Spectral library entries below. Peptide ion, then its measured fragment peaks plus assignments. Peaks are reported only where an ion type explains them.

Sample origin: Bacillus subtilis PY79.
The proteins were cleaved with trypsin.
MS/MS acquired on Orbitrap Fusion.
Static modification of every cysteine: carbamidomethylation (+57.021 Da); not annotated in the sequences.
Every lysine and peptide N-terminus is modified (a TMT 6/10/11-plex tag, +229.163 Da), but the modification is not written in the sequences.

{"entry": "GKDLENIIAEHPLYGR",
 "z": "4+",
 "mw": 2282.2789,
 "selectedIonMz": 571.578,
 "data": {"102.055": [2, "E immonium"], "110.071": [24, "H immonium"], "136.076": [1, "Y immonium"], "158.093": [2, "y1-NH3"], "175.119": [5, "y1"], "183.149": [4, "int PL-CO"], "211.145": [4, "int PL"], "215.114": [2, "y2-NH3"], "230.171": [8, "whole tag"], "232.141": [2, "y2"], "267.109": [1, "int EH"], "338.147": [1, "int AEH"], "371.705": [1, "y6 2+"], "374.209": [1, "int PLY"], "378.178": [3, "y3-NH3"], "395.205": [8, "y3"], "508.289": [8, "y4"], "588.319": [8, "y5-NH3"], "605.342": [50, "y5"], "742.402": [6, "y6"], "759.480": [19, "b3"], "871.445": [3, "y7"], "872.564": [8, "b4"], "942.481": [11, "y8"], "973.612": [4, "a5"], "1001.605": [22, "b5"], "1055.565": [4, "y9"], "1087.654": [11, "a6"], "1115.646": [100, "b6"], "1200.742": [32, "a7"], "1228.728": [58, "b7"], "1313.822": [3, "a8"], "1324.793": [2, "b8-NH3"], "1341.810": [26, "b8"], "1412.851": [17, "b9"], "1541.898": [6, "b10"], "1678.962": [3, "b11"]}}
ID confidence: near certain

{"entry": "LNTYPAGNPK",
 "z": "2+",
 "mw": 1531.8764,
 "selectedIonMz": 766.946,
 "data": {"136.076": [4, "Y immonium"], "226.119": [3, "int PAG"], "230.171": [100, "whole tag"], "315.260": [23, "a1"], "340.162": [8, "int PAGN"], "343.255": [26, "b1"], "376.277": [13, "y1"], "429.303": [5, "a2"], "457.298": [36, "b2"], "473.330": [97, "y2"], "530.351": [31, "a3"], "540.336": [7, "b3-H2O"], "558.346": [52, "b3"], "644.394": [15, "y4"], "693.415": [32, "a4"], "703.397": [8, "b4-H2O"], "715.431": [9, "y5"], "721.410": [43, "b4"], "758.433": [5, "p-NH3 2+"], "795.460": [5, "y6-NH3"], "812.484": [65, "y6"], "861.504": [3, "a6"], "889.499": [5, "b6"], "946.520": [8, "b7"], "975.548": [12, "y7"], "1032.566": [3, "a8"], "1060.563": [19, "b8"], "1076.593": [3, "y8"], "1140.598": [6, "b9-NH3"], "1190.637": [6, "y9"], "1532.886": [43, "p"]}}
ID confidence: near certain

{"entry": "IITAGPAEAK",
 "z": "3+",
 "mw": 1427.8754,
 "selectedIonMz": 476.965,
 "data": {"102.055": [7, "E immonium"], "226.119": [3, "int AGP"], "230.171": [54, "whole tag"], "298.141": [3, "int PAE"], "315.260": [10, "a1"], "343.255": [23, "b1"], "376.277": [67, "y1"], "428.345": [3, "a2"], "447.314": [46, "y2"], "456.340": [21, "b2"], "539.377": [23, "b3-H2O"], "557.388": [31, "b3"], "558.346": [8, "y3-H2O"], "576.357": [38, "y3"], "600.430": [4, "a4"], "610.415": [14, "b4-H2O"], "628.426": [24, "b4"], "647.395": [29, "y4"], "657.452": [3, "a5"], "667.436": [4, "b5-H2O"], "685.447": [100, "b5"], "744.448": [3, "y5"], "825.543": [3, "a7"], "853.532": [4, "b7"]}}
ID confidence: near certain

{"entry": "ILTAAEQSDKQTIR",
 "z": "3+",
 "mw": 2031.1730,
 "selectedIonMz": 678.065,
 "data": {"101.071": [1, "Q immonium"], "102.055": [2, "E immonium"], "158.092": [2, "y1-NH3"], "175.119": [10, "y1"], "230.170": [33, "whole tag"], "271.176": [1, "y2-NH3"], "288.203": [2, "y2"], "315.260": [14, "a1"], "343.255": [15, "b1"], "371.244": [2, "y3-H2O"], "389.251": [1, "y3"], "456.339": [8, "b2"], "517.311": [1, "y4"], "539.376": [2, "b3-H2O"], "557.387": [10, "b3"], "587.371": [1, "int KQT"], "610.413": [2, "b4-H2O"], "628.424": [12, "b4"], "699.461": [12, "b5"], "800.509": [1, "a6"], "828.503": [8, "b6"], "857.541": [1, "y5-NH3"], "874.567": [25, "y5"], "956.563": [1, "b7"], "1043.596": [1, "b8"], "1076.626": [6, "y7"], "1158.618": [6, "b9"], "1187.657": [2, "y8-NH3"], "1204.680": [7, "y8"], "1333.729": [5, "y9"], "1404.760": [7, "y10"], "1475.794": [4, "y11"], "1515.882": [3, "b10"], "1576.850": [9, "y12"], "1643.937": [2, "b11"], "1689.932": [12, "y13"], "2032.182": [100, "p"]}}
ID confidence: near certain

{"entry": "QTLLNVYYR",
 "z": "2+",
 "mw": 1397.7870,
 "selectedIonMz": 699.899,
 "data": {"101.071": [2, "Q immonium"], "112.087": [3, "R-NH3 immonium"], "136.076": [32, "Y immonium"], "158.093": [5, "y1-NH3"], "175.120": [25, "y1"], "230.171": [56, "whole tag"], "321.157": [6, "y2-NH3"], "330.235": [8, "a1"], "338.184": [3, "y2"], "358.230": [12, "b1"], "459.279": [9, "b2"], "484.221": [6, "y3-NH3"], "501.247": [4, "y3"], "544.369": [3, "a3"], "572.364": [17, "b3"], "600.317": [2, "y4"], "685.449": [16, "b4"], "697.336": [3, "y5-NH3"], "714.360": [4, "y5"], "771.495": [4, "a5"], "799.491": [38, "b5"], "827.443": [4, "y6"], "898.560": [13, "b6"], "940.531": [7, "y7"], "1041.569": [17, "y8"], "1061.624": [3, "b7"], "1398.796": [100, "p"]}}
ID confidence: near certain